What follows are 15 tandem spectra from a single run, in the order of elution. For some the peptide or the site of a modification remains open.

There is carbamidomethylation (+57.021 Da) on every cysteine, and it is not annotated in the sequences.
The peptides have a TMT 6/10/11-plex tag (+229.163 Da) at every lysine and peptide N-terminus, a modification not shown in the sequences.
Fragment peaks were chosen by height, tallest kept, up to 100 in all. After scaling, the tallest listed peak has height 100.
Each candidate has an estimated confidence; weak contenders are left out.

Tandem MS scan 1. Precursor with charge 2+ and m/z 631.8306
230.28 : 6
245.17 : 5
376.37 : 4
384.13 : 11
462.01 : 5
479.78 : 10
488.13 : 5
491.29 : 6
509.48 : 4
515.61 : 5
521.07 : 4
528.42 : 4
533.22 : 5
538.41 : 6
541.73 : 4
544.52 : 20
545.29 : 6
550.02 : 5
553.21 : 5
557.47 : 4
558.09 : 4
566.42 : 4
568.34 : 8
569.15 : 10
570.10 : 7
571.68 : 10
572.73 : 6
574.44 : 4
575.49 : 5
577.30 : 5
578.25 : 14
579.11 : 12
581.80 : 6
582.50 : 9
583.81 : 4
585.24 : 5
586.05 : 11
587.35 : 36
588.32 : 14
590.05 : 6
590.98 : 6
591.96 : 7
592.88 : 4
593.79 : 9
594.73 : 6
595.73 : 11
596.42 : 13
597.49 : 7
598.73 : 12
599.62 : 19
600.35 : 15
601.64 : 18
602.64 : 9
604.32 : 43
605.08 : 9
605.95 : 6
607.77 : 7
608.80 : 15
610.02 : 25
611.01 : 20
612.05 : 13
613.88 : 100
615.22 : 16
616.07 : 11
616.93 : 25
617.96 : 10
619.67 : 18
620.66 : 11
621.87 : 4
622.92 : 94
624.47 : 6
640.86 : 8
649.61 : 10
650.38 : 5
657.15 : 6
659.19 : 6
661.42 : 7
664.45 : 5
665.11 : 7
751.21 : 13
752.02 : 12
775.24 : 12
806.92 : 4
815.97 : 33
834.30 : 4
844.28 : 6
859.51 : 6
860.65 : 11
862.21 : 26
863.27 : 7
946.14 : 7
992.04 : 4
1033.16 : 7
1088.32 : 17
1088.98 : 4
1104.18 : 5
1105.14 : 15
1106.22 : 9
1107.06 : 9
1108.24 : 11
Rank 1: SSSLGNSPER, probability 99%
Elemental formula: C48[13C]4H88N15[15N]O20; Mass error: +0.1 ppm; Matched intensity: 21%; Bonds covered: 6 of 9; From protein: Alpha-tubulin N-acetyltransferase 1 (ATAT1, Q5SQI0); Neutral mass: 1261.647 Da
Identified fragments: prec-H2O++ (622.92); b4 (604.32); b7 (862.21); b9 (1088.32); b6 (775.24); b4-H2O (586.05); y9 (946.14); b7 iso1 (863.27); y6 (659.19); b3 (491.29); b7-H2O (844.28); y4 (488.13)

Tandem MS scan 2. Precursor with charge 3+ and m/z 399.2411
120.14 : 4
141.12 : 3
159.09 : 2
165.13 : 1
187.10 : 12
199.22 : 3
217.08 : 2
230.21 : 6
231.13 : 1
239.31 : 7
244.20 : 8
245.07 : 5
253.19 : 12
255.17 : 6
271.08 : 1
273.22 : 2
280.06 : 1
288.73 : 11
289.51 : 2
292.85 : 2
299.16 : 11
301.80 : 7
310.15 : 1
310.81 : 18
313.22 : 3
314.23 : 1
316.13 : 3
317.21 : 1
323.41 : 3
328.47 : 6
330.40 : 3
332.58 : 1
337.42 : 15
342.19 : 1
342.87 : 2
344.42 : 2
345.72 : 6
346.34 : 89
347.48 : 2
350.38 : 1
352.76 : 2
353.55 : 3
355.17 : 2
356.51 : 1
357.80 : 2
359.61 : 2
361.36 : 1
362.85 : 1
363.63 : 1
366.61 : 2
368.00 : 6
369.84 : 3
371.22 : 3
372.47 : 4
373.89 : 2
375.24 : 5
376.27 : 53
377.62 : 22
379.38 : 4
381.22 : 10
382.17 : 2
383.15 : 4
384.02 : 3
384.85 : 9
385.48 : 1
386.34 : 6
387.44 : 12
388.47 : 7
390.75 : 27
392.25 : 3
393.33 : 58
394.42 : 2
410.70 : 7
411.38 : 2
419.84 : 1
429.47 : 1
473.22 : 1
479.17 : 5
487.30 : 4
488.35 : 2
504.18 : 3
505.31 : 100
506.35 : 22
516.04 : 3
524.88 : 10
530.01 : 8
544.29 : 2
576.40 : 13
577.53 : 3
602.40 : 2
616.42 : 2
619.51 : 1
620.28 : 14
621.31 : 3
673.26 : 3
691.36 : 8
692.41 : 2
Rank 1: FAGDSLK, probability 95%
Elemental formula: C49[13C]8H92N10[15N]2O15; Mass error: +0.0 ppm; Matched intensity: 57%; Bonds covered: 3 of 6; From protein: Dystonin (DST, Q03001); Neutral mass: 1194.701 Da
Identified fragments: b3 (505.31); y4++ (346.34); prec-H2O+++ (393.33); y1 (376.27); b3 iso1 (506.35); b4++ (310.81); y4-H2O++ (337.42); b4 (620.28); y3 (576.40); b3++ (253.19); y3++ (288.73); y4 (691.36); b3-H2O (487.30); immonium F (120.14); y3 iso1 (577.53); b4 iso1 (621.31); y4 iso1 (692.41); b3-H2O iso1 (488.35)

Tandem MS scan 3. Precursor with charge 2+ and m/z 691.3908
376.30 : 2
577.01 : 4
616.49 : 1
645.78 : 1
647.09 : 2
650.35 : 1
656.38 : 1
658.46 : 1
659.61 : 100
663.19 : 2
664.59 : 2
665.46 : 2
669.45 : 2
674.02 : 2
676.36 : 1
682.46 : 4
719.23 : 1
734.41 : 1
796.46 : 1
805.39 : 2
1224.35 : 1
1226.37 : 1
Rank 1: AM[Oxidation]EAASSLK, probability 90%
Elemental formula: C53[13C]8H106N12[15N]2O19S; Mass error: -1.3 ppm; Matched intensity: 10%; Bonds covered: 3 of 8; From protein: Histone-lysine N-methyltransferase NSD2 (NSD2, O96028); Neutral mass: 1380.767 Da
Identified fragments: prec-H2O++ (682.46); b3 (577.01); y4 (663.19); y1 (376.30); b5 (719.23)

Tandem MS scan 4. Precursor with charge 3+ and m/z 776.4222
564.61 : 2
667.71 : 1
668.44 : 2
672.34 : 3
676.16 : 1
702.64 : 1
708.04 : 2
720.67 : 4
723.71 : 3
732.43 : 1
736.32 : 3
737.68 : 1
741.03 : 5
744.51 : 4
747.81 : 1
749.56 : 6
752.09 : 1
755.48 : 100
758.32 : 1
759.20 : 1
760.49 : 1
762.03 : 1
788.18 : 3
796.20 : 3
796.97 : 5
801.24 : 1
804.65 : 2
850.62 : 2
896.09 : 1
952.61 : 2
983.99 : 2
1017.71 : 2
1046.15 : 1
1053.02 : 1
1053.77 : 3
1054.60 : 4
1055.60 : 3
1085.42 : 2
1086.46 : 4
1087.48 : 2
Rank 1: MIM[Oxidation]DQEKQEGVSTK, probability 65% or M[Oxidation]IMDQEKQEGVSTK, probability 25%
From protein: General transcription factor 3C polypeptide 1 (GTF3C1, Q12789); Neutral mass: 2326.245 Da
Identified fragments, assuming the first: y5 (720.67); b9++ (804.65); y3 (564.61)

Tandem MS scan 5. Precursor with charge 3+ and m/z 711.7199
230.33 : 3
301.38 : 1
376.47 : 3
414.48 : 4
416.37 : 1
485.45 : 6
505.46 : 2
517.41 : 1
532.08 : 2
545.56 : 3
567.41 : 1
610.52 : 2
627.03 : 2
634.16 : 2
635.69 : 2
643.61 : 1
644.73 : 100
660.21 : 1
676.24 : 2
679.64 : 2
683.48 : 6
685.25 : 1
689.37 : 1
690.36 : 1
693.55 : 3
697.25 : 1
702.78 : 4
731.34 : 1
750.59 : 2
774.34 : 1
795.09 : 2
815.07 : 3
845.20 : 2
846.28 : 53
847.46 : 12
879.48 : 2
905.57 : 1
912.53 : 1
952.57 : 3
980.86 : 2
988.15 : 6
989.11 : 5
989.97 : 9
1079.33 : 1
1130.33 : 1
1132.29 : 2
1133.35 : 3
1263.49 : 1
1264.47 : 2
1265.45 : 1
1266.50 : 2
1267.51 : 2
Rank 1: GEEWDPQKAEEK, probability 99%
Elemental formula: C86[13C]12H152N19[15N]3O30; Mass error: +1.0 ppm; Matched intensity: 66%; Bonds covered: 4 of 11; From protein: Sperm-associated antigen 7 (SPAG7, O75391); Neutral mass: 2132.138 Da
Identified fragments: y7++ (644.73); b5 (846.28); b5 iso1 (847.46); b3 (545.56); y1 (376.47); b10++ (815.07); b11++ (879.48); y2 (505.46); y7-H2O++ (635.69); y9++ (795.09)

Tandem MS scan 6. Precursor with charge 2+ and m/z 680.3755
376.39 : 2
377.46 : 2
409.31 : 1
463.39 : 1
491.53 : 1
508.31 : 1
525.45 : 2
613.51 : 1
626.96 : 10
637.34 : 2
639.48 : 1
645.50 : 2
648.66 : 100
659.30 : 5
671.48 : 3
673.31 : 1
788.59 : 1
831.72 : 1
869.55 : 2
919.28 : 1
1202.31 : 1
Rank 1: FMEM[Oxidation]LSK, probability 90%
Elemental formula: C55[13C]8H104N10[15N]2O16S2; Mass error: +1.5 ppm; Matched intensity: 8%; Bonds covered: 4 of 6; From protein: AP-1 complex subunit beta-1 (AP1B1, Q10567); Neutral mass: 1358.736 Da
Identified fragments: prec-H2O++ (671.48); b3 (637.34); a5 (869.55); y1 (376.39); y2 (463.39); b2 (508.31)

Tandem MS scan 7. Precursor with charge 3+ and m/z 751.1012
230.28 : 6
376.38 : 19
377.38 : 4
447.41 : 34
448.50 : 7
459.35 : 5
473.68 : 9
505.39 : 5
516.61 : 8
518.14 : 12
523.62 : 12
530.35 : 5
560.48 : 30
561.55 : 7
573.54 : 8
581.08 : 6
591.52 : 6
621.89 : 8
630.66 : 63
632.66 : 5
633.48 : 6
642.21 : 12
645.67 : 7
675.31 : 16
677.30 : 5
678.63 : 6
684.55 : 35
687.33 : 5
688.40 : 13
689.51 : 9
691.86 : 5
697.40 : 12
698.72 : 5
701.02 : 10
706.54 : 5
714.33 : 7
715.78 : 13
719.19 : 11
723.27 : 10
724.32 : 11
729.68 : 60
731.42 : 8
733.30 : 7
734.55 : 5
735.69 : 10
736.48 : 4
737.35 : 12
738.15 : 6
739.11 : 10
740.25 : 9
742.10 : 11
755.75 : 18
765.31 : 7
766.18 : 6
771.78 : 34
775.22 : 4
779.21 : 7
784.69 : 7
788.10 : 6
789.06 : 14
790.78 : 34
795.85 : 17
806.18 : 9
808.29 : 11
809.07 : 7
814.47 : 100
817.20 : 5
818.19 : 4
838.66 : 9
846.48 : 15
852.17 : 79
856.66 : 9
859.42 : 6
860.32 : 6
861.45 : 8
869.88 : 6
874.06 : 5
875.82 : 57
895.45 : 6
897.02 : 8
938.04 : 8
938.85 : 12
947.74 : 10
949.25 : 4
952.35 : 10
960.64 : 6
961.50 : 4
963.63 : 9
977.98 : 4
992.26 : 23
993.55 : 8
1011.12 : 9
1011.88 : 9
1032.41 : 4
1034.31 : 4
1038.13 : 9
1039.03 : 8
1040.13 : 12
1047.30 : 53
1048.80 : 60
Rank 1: TQAFEADNLKGLEK, probability 99%
Elemental formula: C92[13C]12H170N21[15N]3O30; Mass error: -0.5 ppm; Matched intensity: 16%; Bonds covered: 9 of 13; From protein: Rho-associated protein kinase 1 (ROCK1, Q13464); Neutral mass: 2250.282 Da
Identified fragments: y7++ (630.66); b7 (992.26); y1 (376.38); y4 (675.31); b10++ (789.06); b13++ (938.85); y9++ (723.27); b5 (806.18); y11++ (861.45); y6++ (573.54); y12++ (897.02); b6-H2O (859.42); b3 (530.35); b12++ (874.06); b4 (677.30); y1 iso1 (377.38)

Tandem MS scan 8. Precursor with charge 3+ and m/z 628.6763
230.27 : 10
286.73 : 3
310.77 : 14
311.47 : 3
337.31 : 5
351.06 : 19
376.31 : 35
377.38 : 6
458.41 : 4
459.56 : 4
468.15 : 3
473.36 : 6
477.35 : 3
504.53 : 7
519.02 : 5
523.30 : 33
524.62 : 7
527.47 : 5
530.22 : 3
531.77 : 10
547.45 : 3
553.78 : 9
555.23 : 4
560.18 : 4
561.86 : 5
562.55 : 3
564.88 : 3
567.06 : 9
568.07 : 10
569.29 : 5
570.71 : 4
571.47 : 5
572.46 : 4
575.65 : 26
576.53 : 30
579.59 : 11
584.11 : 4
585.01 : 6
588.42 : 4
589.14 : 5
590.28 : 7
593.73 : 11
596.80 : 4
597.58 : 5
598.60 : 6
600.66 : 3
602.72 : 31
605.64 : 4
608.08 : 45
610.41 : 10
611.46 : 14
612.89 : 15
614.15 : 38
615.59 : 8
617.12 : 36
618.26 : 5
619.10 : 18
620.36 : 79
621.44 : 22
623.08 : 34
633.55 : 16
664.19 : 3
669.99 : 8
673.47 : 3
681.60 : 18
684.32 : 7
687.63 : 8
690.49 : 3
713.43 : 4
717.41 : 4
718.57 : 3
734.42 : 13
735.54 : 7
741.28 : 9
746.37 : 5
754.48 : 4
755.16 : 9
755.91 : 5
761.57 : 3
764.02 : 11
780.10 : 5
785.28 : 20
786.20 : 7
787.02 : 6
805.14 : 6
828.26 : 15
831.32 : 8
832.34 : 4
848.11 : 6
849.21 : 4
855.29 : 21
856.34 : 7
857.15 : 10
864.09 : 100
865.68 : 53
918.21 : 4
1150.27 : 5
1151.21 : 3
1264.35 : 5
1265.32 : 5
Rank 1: WREFSTNNPFK, probability 99%
Elemental formula: C82[13C]8H132N20[15N]2O22; Mass error: -1.3 ppm; Matched intensity: 28%; Bonds covered: 5 of 10; From protein: Chromodomain-helicase-DNA-binding protein 4 (CHD4, Q14839); Neutral mass: 1883.007 Da
Identified fragments: y3 (620.36); y1 (376.31); prec-H2O+++ (623.08); y2 (523.30); b7++ (575.65); y3 iso1 (621.44); b3++ (351.06); b9++ (681.60); y3++ (310.77); y4 (734.42); b7-H2O++ (567.06); b10++ (755.16); b3-NH3 (684.32); y4 iso1 (735.54); y1 iso1 (377.38)

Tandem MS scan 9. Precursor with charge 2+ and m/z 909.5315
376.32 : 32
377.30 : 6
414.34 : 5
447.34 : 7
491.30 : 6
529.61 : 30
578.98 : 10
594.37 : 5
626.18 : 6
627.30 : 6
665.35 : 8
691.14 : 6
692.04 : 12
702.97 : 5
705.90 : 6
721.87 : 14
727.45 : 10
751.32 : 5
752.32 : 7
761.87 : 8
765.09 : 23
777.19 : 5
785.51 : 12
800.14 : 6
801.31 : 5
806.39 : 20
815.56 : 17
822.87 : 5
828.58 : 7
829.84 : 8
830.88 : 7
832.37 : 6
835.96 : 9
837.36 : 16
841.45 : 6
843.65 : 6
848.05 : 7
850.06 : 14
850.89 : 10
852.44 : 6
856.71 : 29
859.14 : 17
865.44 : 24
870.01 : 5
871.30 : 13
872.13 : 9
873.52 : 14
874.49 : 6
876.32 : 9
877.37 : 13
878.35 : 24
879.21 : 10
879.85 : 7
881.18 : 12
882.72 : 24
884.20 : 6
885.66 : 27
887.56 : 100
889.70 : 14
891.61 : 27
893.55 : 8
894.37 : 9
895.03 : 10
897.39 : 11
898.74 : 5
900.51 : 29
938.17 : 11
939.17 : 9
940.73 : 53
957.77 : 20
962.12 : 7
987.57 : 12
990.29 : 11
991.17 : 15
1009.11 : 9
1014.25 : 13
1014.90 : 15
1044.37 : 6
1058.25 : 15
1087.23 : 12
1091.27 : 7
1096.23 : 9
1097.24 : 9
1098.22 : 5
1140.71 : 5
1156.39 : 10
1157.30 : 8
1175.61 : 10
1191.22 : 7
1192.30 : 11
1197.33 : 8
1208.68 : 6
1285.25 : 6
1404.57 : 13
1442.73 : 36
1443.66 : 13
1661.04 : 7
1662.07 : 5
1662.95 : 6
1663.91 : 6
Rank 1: LIRDEGLAVMDK, probability 90%
Elemental formula: C74[13C]8H142N18[15N]2O23S; Mass error: -0.1 ppm; Matched intensity: 13%; Bonds covered: 4 of 11; From protein: Aspartyl/asparaginyl beta-hydroxylase (ASPH, Q12797); Neutral mass: 1817.048 Da
Identified fragments: b11 (1442.73); y1 (376.32); prec-H2O++ (900.51); b5 (856.71); b11 iso1 (1443.66); b4 (727.45); a5 (828.58); y1 iso1 (377.30); y2 (491.30)

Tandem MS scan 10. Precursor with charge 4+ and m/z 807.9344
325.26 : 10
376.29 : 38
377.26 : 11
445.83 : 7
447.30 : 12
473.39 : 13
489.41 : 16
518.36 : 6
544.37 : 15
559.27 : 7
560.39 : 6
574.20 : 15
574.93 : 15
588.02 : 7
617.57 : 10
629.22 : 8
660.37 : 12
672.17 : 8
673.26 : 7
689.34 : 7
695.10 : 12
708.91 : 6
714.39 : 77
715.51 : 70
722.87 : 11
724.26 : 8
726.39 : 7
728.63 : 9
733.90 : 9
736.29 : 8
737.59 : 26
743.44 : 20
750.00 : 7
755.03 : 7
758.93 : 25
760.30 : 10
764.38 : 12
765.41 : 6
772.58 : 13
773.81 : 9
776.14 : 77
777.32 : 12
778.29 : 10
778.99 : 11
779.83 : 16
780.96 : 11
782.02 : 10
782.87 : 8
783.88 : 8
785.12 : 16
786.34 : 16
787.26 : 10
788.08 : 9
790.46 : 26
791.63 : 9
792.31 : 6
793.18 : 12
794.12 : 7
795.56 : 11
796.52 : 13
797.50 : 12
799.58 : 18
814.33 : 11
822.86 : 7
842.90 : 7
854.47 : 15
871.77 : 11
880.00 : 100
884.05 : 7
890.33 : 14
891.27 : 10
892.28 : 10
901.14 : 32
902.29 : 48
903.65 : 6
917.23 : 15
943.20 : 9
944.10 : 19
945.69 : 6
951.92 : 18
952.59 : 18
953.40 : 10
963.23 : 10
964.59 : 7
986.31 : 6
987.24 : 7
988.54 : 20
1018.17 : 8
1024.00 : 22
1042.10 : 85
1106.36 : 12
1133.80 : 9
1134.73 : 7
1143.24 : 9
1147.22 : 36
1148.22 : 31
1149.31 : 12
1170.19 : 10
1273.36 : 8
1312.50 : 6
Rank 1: NPSTNFQEPVQPLTQQQVAQM[Oxidation]QLK, probability 99%
Elemental formula: C135[13C]8H232N36[15N]2O44S; Mass error: +2.2 ppm; Matched intensity: 17%; Bonds covered: 10 of 23; From protein: Spermidine synthase (SRM, P19623); Neutral mass: 3227.708 Da
Identified fragments: b12-H2O++ (776.14); y1 (376.29); b5 (743.44); y2 (489.41); b12++ (785.12); b6 (890.33); y17++ (1106.36); y4 (764.38); y1 iso1 (377.26); y18++ (1170.19); y3 (617.57); b18++ (1133.80); b4 (629.22); b5-NH3 (726.39); y4 iso1 (765.41)

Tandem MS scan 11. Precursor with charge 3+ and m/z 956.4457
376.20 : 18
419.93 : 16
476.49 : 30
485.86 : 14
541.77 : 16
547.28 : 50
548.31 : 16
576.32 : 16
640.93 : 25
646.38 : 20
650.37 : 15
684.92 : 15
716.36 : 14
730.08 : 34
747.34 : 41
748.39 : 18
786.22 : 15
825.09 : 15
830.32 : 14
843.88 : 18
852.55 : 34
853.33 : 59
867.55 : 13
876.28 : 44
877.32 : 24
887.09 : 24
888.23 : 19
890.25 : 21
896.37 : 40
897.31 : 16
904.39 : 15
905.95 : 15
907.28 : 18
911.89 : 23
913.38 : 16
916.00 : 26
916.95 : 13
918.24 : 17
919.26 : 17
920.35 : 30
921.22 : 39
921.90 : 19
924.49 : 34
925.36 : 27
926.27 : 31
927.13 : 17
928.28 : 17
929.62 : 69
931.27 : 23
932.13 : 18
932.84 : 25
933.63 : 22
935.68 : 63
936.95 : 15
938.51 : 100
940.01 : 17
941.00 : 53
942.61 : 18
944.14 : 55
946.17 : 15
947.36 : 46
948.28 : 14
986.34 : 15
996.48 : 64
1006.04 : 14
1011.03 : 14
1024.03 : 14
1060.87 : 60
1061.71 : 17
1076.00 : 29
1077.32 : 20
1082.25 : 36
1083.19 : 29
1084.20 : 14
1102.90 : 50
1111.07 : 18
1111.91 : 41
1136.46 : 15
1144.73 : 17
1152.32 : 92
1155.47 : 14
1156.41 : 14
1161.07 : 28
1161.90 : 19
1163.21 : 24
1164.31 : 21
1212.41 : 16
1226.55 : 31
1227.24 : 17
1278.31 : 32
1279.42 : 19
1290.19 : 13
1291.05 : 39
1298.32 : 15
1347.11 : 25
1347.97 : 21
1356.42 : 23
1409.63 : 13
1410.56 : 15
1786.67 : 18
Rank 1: NSHSNSLISECMDSEAETVMQLR, probability 99%
Elemental formula: C112[13C]4H192N33[15N]O44S3; Mass error: +1.9 ppm; Matched intensity: 33%; Bonds covered: 13 of 22; From protein: Neuron navigator 2 (NAV2, Q8IVL1); Neutral mass: 2866.315 Da
Identified fragments: b16++ (996.48); b17++ (1060.87); b13++ (853.33); y4 (547.28); y8 (947.36); y7 (876.28); b18++ (1111.91); y6 (747.34); b14++ (896.37); b21++ (1291.05); b8 (1082.25); b11++ (730.08); y11 (1278.31); b20++ (1226.55); b8 iso1 (1083.19); b19++ (1161.07); b22++ (1347.11); y7 iso1 (877.32); y5 (646.38); y11 iso1 (1279.42); y6 iso1 (748.39); b13-H2O++ (843.88); b8++ (541.77); y4 iso1 (548.31); y8 iso1 (948.28); y12 (1409.63)

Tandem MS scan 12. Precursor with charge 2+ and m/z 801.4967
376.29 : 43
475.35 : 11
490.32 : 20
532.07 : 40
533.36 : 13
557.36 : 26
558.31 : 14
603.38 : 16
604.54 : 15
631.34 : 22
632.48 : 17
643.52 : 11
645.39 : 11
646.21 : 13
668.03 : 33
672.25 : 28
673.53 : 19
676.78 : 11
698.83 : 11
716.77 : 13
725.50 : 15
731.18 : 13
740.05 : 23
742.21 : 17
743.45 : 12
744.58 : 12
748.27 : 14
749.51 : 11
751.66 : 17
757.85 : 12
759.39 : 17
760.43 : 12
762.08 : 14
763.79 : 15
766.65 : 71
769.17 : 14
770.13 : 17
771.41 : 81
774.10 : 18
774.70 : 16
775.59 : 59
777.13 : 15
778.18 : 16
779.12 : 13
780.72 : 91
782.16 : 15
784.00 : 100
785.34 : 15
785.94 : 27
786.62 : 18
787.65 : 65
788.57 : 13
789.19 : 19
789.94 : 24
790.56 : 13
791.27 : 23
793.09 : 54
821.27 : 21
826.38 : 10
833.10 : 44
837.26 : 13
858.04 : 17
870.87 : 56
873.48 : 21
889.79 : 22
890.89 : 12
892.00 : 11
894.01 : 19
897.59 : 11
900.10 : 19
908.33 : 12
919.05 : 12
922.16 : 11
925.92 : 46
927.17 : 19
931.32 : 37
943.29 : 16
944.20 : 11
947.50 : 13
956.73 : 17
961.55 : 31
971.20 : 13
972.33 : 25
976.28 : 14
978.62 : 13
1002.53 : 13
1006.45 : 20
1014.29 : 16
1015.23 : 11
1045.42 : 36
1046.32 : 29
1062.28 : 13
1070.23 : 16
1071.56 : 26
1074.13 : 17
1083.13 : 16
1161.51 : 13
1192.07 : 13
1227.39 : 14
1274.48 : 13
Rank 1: VIDDSLVVGVK, probability 90%
Elemental formula: C67[13C]8H130N14[15N]2O21; Mass error: -1.1 ppm; Matched intensity: 11%; Bonds covered: 7 of 10; From protein: Fanconi anemia group B protein (FANCB, Q8NB91); Neutral mass: 1600.979 Da
Identified fragments: y1 (376.29); y3 (532.07); y8 (1045.42); y8 iso1 (1046.32); b4 (672.25); b3 (557.36); y4 (631.34); b5 (759.39); y2 (475.35)

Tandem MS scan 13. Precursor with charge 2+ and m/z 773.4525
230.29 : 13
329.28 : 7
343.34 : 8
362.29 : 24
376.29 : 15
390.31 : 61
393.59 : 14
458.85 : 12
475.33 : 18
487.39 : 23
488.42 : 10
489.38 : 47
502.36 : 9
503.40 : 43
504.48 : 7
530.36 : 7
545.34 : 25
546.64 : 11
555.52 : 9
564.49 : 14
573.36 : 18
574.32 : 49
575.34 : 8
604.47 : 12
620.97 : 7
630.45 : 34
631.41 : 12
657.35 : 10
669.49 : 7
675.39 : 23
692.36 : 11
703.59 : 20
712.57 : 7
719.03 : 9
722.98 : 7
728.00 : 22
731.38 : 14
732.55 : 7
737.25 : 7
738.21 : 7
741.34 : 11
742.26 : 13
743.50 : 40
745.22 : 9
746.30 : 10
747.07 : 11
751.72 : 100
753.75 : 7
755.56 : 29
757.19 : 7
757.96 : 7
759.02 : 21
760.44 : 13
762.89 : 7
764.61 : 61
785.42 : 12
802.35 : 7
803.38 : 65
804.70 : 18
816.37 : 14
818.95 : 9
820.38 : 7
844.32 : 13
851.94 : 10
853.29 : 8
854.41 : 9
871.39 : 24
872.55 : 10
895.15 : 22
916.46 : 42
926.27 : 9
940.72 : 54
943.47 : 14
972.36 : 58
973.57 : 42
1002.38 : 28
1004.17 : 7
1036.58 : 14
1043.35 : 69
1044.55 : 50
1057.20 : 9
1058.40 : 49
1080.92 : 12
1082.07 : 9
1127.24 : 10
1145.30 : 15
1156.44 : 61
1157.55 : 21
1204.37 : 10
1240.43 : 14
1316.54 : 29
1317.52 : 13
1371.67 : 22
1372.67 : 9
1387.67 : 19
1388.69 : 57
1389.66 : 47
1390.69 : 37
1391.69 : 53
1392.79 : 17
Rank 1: CLATQLGATLLR, probability 99%
Elemental formula: C64[13C]4H121N18[15N]O19S; Mass error: -0.4 ppm; Matched intensity: 38%; Bonds covered: 9 of 11; From protein: Fidgetin-like protein 2 (FIGNL2, A6NMB9); Neutral mass: 1544.890 Da
Identified fragments: y10 (1043.35); b5 (803.38); b1 (390.31); y11 (1156.44); prec-H2O++ (764.61); y9 (972.36); b3 (574.32); b2 (503.40); b6 (916.46); y7 (743.50); y6 (630.45); y8 (871.39); a1 (362.29); b4 (675.39); b11 (1371.67); y11 iso1 (1157.55); y5 (573.36); a2 (475.33); y6 iso1 (631.41); b5-H2O (785.42); y8 iso1 (872.55); b4-H2O (657.35); y4 (502.36); b11 iso1 (1372.67); b3 iso1 (575.34); b2 iso1 (504.48)

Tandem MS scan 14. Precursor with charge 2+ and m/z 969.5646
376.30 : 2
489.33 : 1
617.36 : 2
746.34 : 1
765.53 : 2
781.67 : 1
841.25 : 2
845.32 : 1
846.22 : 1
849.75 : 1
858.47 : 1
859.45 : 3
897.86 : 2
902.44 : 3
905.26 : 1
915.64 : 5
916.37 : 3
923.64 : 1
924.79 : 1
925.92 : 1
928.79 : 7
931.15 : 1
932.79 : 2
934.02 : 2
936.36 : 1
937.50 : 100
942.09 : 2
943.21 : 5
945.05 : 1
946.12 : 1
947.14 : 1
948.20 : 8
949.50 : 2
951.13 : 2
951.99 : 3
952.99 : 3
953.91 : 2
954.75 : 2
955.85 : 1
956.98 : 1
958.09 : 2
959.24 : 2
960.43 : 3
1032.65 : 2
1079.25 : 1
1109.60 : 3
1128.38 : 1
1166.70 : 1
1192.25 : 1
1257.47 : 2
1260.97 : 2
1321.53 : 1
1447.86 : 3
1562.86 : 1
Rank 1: NM[Oxidation]PLQHLLEQIK, probability 90%
Elemental formula: C81[13C]8H150N20[15N]2O23S; Mass error: -1.4 ppm; Matched intensity: 9%; Bonds covered: 6 of 11; From protein: Desmoplakin (DSP, P15924); Neutral mass: 1937.115 Da
Identified fragments: y7 (1109.60); y5 (859.45); prec-H2O++ (960.43); y10 (1447.86); y1 (376.30); b6-NH3 (949.50); y3 (617.36); y2 (489.33)

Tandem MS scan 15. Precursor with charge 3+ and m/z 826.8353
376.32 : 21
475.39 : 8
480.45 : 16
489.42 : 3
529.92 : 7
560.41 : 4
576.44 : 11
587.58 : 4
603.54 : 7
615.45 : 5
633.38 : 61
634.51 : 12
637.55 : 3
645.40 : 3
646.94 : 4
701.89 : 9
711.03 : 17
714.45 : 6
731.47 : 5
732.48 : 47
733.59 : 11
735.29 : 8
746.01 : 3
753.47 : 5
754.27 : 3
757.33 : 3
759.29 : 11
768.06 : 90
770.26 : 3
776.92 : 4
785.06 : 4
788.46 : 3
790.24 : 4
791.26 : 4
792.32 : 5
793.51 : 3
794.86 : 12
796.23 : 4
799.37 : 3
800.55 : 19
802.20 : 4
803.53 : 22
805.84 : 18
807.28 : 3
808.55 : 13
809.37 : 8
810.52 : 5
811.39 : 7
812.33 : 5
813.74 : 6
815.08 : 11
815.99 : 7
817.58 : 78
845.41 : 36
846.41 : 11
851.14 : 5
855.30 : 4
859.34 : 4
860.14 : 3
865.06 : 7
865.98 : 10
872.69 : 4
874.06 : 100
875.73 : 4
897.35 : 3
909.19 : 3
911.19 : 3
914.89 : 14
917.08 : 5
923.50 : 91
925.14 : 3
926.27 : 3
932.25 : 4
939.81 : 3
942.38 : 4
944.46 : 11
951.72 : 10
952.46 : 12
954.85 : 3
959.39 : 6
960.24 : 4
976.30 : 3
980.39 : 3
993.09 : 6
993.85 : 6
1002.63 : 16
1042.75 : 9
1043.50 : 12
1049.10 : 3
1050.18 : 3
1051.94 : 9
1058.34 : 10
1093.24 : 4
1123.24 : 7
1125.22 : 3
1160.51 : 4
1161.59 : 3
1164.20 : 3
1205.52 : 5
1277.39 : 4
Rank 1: KLGSDVFSQNVIVGTVK, probability 95%
Elemental formula: C104[13C]12H195N24[15N]3O31; Mass error: +0.6 ppm; Matched intensity: 60%; Bonds covered: 8 of 16; From protein: Calcium-independent phospholipase A2-gamma (PNPLA8, Q9NP80); Neutral mass: 2477.484 Da
Identified fragments: b12++ (874.06); b13++ (923.50); b10++ (768.06); b11++ (817.58); y4 (633.38); y5 (732.48); y6 (845.41); y1 (376.32); y11++ or b9++ (711.03); b5++ (480.45); b15++ (1002.63); b11-H2O++ (808.55); y4 iso1 (634.51); b14++ (952.46); y3 (576.44); y6 iso1 (846.41); y7 (944.46); y5 iso1 (733.59); b9-H2O++ or y11-H2O++ (701.89); b16++ (1051.94); y2 (475.39)

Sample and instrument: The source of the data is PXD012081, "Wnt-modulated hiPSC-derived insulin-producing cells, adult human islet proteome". The sample analysed here came from Homo sapiens. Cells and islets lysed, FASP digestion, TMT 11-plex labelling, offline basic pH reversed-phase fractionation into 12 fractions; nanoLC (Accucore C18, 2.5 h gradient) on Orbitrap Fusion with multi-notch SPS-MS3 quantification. Recorded for this sample: run type: fraction series; material: hiPSC-derived pancreatic endocrine cells and adult pancreatic islets (mixed in TMT pool); extract: basic pH reversed-phase peptide fraction. The proteins were cleaved with trypsin. Recorded with CID fragmentation (instrument: Orbitrap Fusion). Fragment masses are of low resolution, good to about 0.5 m/z.